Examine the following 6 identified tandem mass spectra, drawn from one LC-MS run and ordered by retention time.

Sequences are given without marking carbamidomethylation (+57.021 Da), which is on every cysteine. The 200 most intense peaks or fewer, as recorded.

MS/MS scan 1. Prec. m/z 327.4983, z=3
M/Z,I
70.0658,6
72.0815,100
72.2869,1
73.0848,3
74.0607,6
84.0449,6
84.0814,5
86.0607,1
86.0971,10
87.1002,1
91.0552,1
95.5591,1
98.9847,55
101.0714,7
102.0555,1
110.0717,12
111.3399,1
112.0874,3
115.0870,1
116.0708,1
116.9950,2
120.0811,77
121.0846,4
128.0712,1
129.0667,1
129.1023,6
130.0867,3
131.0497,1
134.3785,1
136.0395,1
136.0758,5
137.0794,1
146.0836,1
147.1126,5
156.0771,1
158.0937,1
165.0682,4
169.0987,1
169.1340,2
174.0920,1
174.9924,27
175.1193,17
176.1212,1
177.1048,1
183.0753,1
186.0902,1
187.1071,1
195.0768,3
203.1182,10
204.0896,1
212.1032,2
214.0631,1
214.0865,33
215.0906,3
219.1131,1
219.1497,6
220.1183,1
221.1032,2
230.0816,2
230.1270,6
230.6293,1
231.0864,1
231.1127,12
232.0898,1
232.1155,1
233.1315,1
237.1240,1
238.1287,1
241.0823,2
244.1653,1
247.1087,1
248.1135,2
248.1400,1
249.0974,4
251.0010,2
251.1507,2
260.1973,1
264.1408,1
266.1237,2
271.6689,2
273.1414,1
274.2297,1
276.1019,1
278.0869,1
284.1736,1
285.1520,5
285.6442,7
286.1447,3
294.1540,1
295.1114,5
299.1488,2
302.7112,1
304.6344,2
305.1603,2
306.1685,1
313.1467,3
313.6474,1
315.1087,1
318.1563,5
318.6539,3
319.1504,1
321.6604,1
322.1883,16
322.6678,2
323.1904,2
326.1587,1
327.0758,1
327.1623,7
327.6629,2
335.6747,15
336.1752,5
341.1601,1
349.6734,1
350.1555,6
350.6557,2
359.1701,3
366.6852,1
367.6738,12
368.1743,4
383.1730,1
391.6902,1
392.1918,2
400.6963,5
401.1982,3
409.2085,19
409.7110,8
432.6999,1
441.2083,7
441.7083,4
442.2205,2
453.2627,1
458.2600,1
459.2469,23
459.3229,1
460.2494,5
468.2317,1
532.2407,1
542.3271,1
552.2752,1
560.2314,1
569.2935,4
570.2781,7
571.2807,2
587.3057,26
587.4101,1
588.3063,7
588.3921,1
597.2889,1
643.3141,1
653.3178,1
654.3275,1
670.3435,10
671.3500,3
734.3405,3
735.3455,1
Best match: VFM[+15.9949]QHFR
Reliability: 99%
Could also be: -
Mods: oxidation on M3
Neutral mass: 979.473 Da
Order not fixed by the main ion series: none
Fragment ions: 72.0815 = imm. V, 73.0848 = imm. V M+1, 84.0449 = imm. Q-NH3, 101.0714 = imm. Q, 110.0717 = imm. H, 112.0874 = imm. R-NH3, 120.0811 = imm. F, 121.0846 = imm. F M+1, 158.0937 = y1-NH3, 175.1193 = y1, 176.1212 = y1 M+1, 219.1497 = a2, 230.1270 = y3^2, 230.6293 = y3^2 M+1, 238.1287 = internal QH-CO, 266.1237 = internal QH, 276.1019 = internal M[+15.9949]Q, 285.6442 = y4-NH3^2, 286.1447 = y4-NH3^2 M+1, 294.1540 = y4^2, 295.1114 = internal FM[+15.9949], 305.1603 = y2-NH3, 322.1883 = y2, 323.1904 = y2 M+1, 335.6747 = y5-CH4SO^2, 336.1752 = y5-CH4SO^2 M+1, 367.6738 = y5^2, 368.1743 = y5^2 M+1, 409.2085 = y6-CH4SO^2, 409.7110 = y6-CH4SO^2 M+1, 432.6999 = y6-NH3^2, 441.2083 = y6^2, 441.7083 = y6^2 M+1, 442.2205 = y3-NH3, 459.2469 = y3, 460.2494 = y3 M+1, 560.2314 = internal FM[+15.9949]QH, 569.2935 = y4-H2O, 570.2781 = y4-NH3, 571.2807 = y4-NH3 M+1, 587.3057 = y4, 588.3063 = y4 M+1, 670.3435 = y5-CH4SO, 671.3500 = y5-CH4SO M+1, 734.3405 = y5, 735.3455 = y5 M+1

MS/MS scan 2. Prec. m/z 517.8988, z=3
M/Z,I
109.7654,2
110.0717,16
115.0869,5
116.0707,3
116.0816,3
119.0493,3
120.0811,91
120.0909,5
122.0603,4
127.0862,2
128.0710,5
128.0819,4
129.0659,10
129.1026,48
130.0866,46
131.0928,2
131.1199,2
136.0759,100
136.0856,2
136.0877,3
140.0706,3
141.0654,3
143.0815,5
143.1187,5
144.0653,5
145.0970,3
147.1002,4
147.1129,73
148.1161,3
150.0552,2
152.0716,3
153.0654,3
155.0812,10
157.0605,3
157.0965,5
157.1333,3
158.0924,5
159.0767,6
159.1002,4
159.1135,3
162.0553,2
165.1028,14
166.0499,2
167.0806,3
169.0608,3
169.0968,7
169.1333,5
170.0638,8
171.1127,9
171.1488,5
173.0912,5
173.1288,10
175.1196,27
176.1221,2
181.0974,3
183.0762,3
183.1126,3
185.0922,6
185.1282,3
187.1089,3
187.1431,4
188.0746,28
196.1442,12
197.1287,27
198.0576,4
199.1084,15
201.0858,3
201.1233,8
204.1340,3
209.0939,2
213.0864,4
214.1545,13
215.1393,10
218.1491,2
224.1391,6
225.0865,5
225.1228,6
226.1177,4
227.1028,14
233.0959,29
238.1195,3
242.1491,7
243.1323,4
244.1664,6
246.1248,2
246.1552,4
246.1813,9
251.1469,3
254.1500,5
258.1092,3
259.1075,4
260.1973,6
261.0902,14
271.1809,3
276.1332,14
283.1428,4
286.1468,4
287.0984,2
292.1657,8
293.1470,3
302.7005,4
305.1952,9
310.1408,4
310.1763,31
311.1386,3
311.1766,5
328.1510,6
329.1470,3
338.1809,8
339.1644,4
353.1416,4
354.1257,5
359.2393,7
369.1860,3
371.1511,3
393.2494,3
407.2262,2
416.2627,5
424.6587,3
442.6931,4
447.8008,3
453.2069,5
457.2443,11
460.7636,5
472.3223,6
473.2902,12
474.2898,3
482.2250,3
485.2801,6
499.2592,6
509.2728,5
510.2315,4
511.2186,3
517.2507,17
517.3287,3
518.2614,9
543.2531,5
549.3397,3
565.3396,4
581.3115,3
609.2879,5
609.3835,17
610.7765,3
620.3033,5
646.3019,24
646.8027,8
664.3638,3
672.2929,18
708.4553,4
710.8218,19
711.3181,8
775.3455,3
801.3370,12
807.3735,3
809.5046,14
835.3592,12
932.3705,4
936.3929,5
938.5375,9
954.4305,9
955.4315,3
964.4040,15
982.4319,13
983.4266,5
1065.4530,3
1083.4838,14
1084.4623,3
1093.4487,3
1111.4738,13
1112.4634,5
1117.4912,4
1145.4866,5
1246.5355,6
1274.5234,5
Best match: MEAAREDEYFYK
Reliability: 99%
Could also be: -
Mods: none
Protein match: ATPase inhibitor mai-2, mitochondrial (mai-2, O44441)
Neutral mass: 1550.675 Da
Order not fixed by the main ion series: A4-E8
Fragment ions: 120.0811 = imm. F, 129.1026 = y1-H2O, 130.0866 = y1-NH3, 136.0759 = imm. Y, 147.1129 = y1, 148.1161 = y1 M+1, 233.0959 = a2, 261.0902 = b2, 292.1657 = y2-H2O, 293.1470 = y2-NH3, 310.1763 = y2, 311.1766 = y2 M+1, 457.2443 = y3, 610.7765 = y9^2, 620.3033 = y4, 646.3019 = y10^2, 646.8027 = y10^2 M+1, 710.8218 = y11^2, 711.3181 = y11^2 M+1, 932.3705 = b8

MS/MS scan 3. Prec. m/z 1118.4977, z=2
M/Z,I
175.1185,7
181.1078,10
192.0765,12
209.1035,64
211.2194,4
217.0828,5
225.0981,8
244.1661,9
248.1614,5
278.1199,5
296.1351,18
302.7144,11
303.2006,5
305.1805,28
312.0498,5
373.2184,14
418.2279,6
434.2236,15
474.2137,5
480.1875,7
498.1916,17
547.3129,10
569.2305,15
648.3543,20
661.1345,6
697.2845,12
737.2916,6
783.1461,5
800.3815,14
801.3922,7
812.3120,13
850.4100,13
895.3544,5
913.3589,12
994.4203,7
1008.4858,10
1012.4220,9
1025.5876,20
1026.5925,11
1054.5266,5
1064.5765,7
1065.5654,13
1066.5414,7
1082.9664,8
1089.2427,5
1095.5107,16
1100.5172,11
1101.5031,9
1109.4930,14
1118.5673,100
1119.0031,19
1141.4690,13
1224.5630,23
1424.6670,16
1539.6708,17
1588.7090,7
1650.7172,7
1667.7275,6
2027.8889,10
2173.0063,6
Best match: AHSSDAQDTVESSASDTLESAK
Reliability: 99%
Could also be: -
Mods: none
Protein match: Plant Late Embryo Abundant (LEA) related (lea-1, H2FLL1)
Neutral mass: 2234.981 Da
Order not fixed by the main ion series: S4-D5, S13-A14, S20-K22
Fragment ions: 181.1078 = a2, 209.1035 = b2, 217.0828 = internal DT, 225.0981 = internal HS, 278.1199 = b3-H2O, 296.1351 = b3, 305.1805 = y3, 434.2236 = y4, 480.1875 = b5-H2O, 498.1916 = b5, 547.3129 = y5, 569.2305 = b6, 648.3543 = y6, 697.2845 = b7, 737.2916 = b15^2, 812.3120 = b8, 850.4100 = y8, 895.3544 = b9-H2O, 913.3589 = b9, 994.4203 = b10-H2O, 1008.4858 = y10, 1012.4220 = b10, 1082.9664 = y21^2, 1095.5107 = y11, 1109.4930 = p-H2O^2, 1141.4690 = b11, 1224.5630 = y12, 1424.6670 = y14, 1539.6708 = y15, 1650.7172 = y16-NH3, 1667.7275 = y16, 2027.8889 = y20

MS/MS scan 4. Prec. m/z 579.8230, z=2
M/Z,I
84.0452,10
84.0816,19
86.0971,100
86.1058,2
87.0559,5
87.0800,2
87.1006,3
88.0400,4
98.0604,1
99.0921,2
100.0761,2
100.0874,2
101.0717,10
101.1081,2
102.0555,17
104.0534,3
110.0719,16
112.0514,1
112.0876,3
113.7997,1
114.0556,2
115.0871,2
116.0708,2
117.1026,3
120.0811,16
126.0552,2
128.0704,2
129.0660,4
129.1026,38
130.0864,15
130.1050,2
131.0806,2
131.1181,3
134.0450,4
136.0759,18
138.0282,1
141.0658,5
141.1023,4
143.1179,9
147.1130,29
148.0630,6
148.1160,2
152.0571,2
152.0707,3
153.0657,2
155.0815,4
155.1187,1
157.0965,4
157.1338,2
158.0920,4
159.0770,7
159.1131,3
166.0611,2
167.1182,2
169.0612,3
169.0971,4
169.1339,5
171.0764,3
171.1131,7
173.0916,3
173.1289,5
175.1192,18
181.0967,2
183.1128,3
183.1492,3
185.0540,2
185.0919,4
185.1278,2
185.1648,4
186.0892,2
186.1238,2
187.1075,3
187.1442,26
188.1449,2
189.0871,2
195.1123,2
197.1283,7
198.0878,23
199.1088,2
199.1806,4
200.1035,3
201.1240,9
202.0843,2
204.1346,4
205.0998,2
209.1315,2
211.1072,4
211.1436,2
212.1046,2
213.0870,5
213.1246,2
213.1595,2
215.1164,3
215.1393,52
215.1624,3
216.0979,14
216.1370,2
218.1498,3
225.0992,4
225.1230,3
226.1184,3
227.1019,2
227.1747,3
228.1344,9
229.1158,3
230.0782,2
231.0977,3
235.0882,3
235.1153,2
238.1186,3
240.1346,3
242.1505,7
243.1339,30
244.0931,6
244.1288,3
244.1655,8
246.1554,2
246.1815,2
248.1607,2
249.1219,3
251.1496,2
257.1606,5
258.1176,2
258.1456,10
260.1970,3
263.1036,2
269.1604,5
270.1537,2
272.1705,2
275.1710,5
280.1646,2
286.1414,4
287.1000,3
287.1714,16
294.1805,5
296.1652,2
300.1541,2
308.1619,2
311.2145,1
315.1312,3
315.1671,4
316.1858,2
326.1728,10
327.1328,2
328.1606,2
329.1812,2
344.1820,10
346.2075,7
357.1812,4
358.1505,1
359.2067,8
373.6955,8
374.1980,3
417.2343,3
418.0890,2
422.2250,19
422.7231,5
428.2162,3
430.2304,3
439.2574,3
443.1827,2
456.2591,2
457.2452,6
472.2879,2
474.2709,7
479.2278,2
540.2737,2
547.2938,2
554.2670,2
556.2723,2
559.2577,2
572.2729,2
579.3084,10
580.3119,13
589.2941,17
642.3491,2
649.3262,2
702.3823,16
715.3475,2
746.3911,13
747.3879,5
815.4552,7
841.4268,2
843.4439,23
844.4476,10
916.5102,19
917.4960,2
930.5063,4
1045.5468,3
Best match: IETLIDQAQK
Reliability: 99%
Could also be: -
Mods: none
Protein match: Protein MAK10 homolog (natc-1, O17003)
Neutral mass: 1157.631 Da
Order not fixed by the main ion series: none
Fragment ions: 84.0452 = imm. E-H2O, 84.0816 = imm. K-NH3, 86.0971 = imm. L/I, 88.0400 = imm. D, 101.0717 = imm. Q, 101.1081 = imm. K, 102.0555 = imm. E, 129.1026 = y1-H2O, 130.0864 = y1-NH3, 130.1050 = y1-H2O M+1, 147.1130 = y1, 148.1160 = y1 M+1, 215.1393 = a2, 225.1230 = b2-H2O, 243.1339 = b2, 257.1606 = y2-H2O, 258.1456 = y2-NH3, 275.1710 = y2, 286.1414 = y5-H2O^2, 315.1312 = internal DQA, 316.1858 = a3, 326.1728 = b3-H2O, 328.1606 = internal QAQ, 329.1812 = y3-NH3, 344.1820 = b3, 346.2075 = y3, 428.2162 = internal IDQA, 439.2574 = b4-H2O, 456.2591 = y4-H2O, 457.2452 = y4-NH3, 474.2709 = y4, 572.2729 = y5-NH3, 589.2941 = y5, 702.3823 = y6, 815.4552 = y7, 916.5102 = y8, 1045.5468 = y9

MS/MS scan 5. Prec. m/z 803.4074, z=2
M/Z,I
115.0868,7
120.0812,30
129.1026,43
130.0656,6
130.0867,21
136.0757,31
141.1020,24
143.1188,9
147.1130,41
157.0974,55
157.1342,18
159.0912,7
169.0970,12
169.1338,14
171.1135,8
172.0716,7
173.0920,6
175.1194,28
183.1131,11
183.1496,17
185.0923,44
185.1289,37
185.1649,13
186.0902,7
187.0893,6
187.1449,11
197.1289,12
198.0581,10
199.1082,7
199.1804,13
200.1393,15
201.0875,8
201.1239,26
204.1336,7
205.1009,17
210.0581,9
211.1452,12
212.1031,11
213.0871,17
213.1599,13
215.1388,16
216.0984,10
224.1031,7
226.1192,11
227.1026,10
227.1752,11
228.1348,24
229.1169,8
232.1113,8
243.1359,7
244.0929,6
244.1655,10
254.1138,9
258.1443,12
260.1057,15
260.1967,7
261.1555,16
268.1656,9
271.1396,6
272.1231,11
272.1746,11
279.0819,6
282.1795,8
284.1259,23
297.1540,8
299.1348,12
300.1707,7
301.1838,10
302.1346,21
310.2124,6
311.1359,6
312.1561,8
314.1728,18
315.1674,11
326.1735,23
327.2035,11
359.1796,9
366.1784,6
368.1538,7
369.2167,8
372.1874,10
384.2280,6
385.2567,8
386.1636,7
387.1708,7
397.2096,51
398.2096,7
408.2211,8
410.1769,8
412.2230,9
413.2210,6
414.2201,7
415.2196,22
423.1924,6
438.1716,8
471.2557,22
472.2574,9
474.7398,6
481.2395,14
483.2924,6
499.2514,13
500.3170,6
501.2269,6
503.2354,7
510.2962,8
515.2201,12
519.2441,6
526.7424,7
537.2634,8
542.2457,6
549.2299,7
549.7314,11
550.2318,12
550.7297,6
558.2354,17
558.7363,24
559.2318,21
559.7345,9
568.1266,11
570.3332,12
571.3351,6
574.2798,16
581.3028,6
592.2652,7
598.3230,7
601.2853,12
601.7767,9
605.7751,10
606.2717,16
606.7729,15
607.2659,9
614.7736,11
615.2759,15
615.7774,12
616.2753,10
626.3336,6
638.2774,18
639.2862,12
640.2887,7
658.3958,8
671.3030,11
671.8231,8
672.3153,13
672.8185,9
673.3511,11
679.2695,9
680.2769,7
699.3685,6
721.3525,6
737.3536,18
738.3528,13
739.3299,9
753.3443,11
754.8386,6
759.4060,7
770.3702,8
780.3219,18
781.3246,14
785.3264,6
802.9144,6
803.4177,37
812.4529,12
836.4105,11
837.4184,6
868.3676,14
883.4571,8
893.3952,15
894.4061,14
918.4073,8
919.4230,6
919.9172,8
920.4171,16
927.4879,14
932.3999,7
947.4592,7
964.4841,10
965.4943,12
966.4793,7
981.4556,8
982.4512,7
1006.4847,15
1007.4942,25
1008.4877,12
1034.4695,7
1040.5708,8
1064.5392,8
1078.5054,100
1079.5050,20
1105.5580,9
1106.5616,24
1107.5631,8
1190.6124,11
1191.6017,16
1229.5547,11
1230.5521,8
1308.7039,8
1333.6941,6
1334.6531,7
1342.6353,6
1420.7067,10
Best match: IAETIPIDSEENFK
Reliability: 99%
Could also be: -
Mods: none
Protein match: UBR-type domain-containing protein (ubr-4, A0A0S4XR36)
Neutral mass: 1604.800 Da
Order not fixed by the main ion series: I1-A2, S9-E10, N12-F13
Fragment ions: 120.0812 = imm. F, 129.1026 = y1-H2O, 130.0867 = y1-NH3, 147.1130 = y1, 157.1342 = a2, 185.1289 = b2, 284.1259 = internal AET-H2O, 302.1346 = internal AET, 314.1728 = b3, 326.1735 = internal PID, 397.2096 = b4-H2O, 398.2096 = b4-H2O M+1, 408.2211 = y3, 415.2196 = b4, 510.2962 = b5-H2O, 537.2634 = y4, 542.2457 = internal PIDSE, 753.3443 = y6, 868.3676 = y7, 981.4556 = y8, 982.4512 = y8 M+1, 1078.5054 = y9, 1079.5050 = y9 M+1, 1191.6017 = y10

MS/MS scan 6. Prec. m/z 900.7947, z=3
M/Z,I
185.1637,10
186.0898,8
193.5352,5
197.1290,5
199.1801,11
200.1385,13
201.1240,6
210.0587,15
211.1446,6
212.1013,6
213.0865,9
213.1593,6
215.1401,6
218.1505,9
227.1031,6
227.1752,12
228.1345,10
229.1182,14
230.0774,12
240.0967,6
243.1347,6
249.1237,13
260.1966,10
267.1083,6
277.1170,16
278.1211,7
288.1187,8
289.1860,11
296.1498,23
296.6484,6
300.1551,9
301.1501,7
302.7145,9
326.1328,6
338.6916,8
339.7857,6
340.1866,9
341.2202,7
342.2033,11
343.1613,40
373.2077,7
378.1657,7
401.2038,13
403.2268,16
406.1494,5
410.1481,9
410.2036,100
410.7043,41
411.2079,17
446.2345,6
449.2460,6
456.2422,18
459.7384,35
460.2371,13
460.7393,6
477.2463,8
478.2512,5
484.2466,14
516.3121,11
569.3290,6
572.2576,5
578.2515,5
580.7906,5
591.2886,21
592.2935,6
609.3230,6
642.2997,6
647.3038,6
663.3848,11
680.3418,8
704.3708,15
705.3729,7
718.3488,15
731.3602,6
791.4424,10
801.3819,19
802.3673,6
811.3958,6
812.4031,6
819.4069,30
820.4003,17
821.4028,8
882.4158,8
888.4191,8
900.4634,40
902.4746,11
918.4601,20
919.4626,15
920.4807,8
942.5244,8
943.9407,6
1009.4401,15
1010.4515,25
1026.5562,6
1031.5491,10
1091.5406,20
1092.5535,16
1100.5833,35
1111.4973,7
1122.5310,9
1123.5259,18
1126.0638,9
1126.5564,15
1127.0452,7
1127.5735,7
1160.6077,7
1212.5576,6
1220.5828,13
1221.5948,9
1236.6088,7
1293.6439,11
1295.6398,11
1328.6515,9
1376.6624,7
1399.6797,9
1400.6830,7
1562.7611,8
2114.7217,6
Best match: LDNLLLQDGGVYANNPTAIAYHEAK
Reliability: 99%
Could also be: -
Mods: none
Protein match: PNPLA domain-containing protein (ipla-6, Q8MXR3)
Neutral mass: 2699.362 Da
Order not fixed by the main ion series: L1-D2, L6-V11, P16-T17, A18-I19, H22-E23, A24-K25
Fragment ions: 200.1385 = y2-H2O, 201.1240 = a2, 218.1505 = y2, 229.1182 = b2, 326.1328 = b3-NH3, 343.1613 = b3, 456.2422 = b4, 484.2466 = y4, 569.3290 = b5, 647.3038 = y5, 718.3488 = y6, 902.4746 = y8, 1100.5833 = y10, 1236.6088 = y23^2, 1328.6515 = y12, 1399.6797 = y13, 1400.6830 = y13 M+1, 1562.7611 = y14

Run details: The study's record names Caenorhabditis elegans and Homo sapiens. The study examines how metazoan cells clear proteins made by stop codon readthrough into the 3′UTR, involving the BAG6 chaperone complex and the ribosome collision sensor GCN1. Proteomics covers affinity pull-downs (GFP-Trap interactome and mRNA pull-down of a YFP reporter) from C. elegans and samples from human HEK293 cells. Peptides were produced with trypsin as the protease. Fragmentation by HCD; spectra measured on Q Exactive HF.